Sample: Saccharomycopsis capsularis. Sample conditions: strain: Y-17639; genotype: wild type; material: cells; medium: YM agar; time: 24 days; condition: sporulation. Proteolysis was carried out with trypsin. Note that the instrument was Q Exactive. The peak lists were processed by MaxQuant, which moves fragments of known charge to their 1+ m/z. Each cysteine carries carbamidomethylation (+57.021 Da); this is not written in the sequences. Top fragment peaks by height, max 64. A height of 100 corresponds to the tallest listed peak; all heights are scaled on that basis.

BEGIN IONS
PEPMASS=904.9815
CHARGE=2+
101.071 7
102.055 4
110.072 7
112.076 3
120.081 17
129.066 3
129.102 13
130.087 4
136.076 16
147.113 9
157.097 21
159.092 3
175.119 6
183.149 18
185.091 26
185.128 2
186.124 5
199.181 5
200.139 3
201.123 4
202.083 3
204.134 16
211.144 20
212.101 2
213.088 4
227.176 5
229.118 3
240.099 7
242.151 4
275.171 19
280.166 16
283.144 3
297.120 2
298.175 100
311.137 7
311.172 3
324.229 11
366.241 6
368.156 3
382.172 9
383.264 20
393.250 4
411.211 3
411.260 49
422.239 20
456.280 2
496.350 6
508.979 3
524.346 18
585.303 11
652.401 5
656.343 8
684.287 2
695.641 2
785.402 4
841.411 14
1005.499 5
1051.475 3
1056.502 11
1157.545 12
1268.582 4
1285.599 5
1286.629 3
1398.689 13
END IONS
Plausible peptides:
1. SPIILQTSQGGAAYFAGK (confidence 99%)
Precursor error: +0.9 ppm
Matched intensity: 86%
Cleavages seen: 13 of 17
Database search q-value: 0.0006
Observed mass: 1807.948 Da
Order not fixed by the main ion series: S1-P2, S8-Q9, G10-A12
Fragment matches: imm. Q (101.071) | imm. F (120.081) | internal GA (129.066) | y1-H2O (129.102) | y1-NH3 (130.087) | imm. Y (136.076) | y1 (147.113) | a2 (157.097) | internal PI-CO (183.149) | b2 (185.091) | y2-H2O (186.124) | internal II-CO (199.181) | y2 (204.134) | internal PI (211.144) | internal II (227.176) | internal LQ (242.151) | y3 (275.171) | b3-H2O (280.166) | internal YF-CO (283.144) | b3 (298.175) | internal YF (311.137) | internal PII (324.229) | internal AYF (382.172) | a4 (383.264) | b4-H2O (393.250) | b4 (411.260) | y4 (422.239) | internal ILQT (456.280) | a5 (496.350) | b5 (524.346) | y5 (585.303) | b6 (652.401) | y6 (656.343) | y9 (841.411) | y11 (1056.502) | y12 (1157.545) | y13-NH3 (1268.582) | y13 (1285.599) | y14 (1398.689)